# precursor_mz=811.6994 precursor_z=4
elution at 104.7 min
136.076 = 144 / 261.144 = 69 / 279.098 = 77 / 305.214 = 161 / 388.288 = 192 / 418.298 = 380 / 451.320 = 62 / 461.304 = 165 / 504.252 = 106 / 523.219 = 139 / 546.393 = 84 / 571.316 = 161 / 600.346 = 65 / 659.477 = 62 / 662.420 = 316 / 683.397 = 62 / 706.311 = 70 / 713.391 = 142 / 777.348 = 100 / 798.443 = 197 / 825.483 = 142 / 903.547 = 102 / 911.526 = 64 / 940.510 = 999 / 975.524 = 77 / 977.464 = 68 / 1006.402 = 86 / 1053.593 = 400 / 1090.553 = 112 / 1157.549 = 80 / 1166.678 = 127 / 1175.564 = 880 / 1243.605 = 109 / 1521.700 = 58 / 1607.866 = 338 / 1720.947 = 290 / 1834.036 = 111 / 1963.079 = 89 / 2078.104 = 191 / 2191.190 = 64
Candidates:
- [+304.2071]-LPFYDLLDELIK[+304.2071]PTSLASDNSQR 99%
Mods: a TMTpro tag on the N-terminus and a TMTpro tag on K12 | Formula: C134[13C]14H237N31[15N]4O45 | Precursor error: +0.0 ppm | Explained intensity: 76% | Bonds covered: 15 of 22 | Taxon: Rattus norvegicus | Order not fixed by the main ion series: P2-F3, P13-T14, S15-L16, S18-D19, N20-R23
Peak labels:
136.076 = 144 [imm. Y] / 261.144 = 69 [none] / 279.098 = 77 [int(YD)] / 305.214 = 161 [intact tag] / 388.288 = 192 [none] / 418.298 = 380 [b1] / 451.320 = 62 [none] / 461.304 = 165 [none] / 504.252 = 106 [y4] / 523.219 = 139 [int(PFYD)] / 546.393 = 84 [int(IK[+304.2071])] / 571.316 = 161 [none] / 600.346 = 65 [none] / 659.477 = 62 [int(LIK[+304.2071])] / 662.420 = 316 [b3] / 683.397 = 62 [none] / 706.311 = 70 [y6] / 713.391 = 142 [none] / 777.348 = 100 [y7] / 798.443 = 197 [none] / 825.483 = 142 [b4] / 903.547 = 102 [none] / 911.526 = 64 [none] / 940.510 = 999 [b5] / 975.524 = 77 [none] / 977.464 = 68 [y9] / 1006.402 = 86 [none] / 1053.593 = 400 [b6] / 1090.553 = 112 [none] / 1157.549 = 80 [y11-H2O] / 1166.678 = 127 [b7] / 1175.564 = 880 [y11] / 1243.605 = 109 [none] / 1521.700 = 58 [none] / 1607.866 = 338 [y12] / 1720.947 = 290 [y13] / 1834.036 = 111 [y14] / 1963.079 = 89 [y15] / 2078.104 = 191 [y16] / 2191.190 = 64 [y17]

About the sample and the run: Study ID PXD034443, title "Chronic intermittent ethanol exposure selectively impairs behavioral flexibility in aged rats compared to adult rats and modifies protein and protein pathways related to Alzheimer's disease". The sample originates from Rattus norvegicus. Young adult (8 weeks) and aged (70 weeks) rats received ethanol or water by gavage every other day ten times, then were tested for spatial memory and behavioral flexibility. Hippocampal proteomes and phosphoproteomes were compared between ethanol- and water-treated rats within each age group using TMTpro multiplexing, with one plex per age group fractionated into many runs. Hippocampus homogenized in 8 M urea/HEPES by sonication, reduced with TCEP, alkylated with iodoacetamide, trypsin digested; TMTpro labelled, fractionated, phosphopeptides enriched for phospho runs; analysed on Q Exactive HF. Conditions of this sample: material: hippocampus; time: young adult (8 weeks old at start); tmt mix: ethanol gavage and water gavage rats; fraction: 18. enzyme=trypsin. Instrument | Q Exactive HF.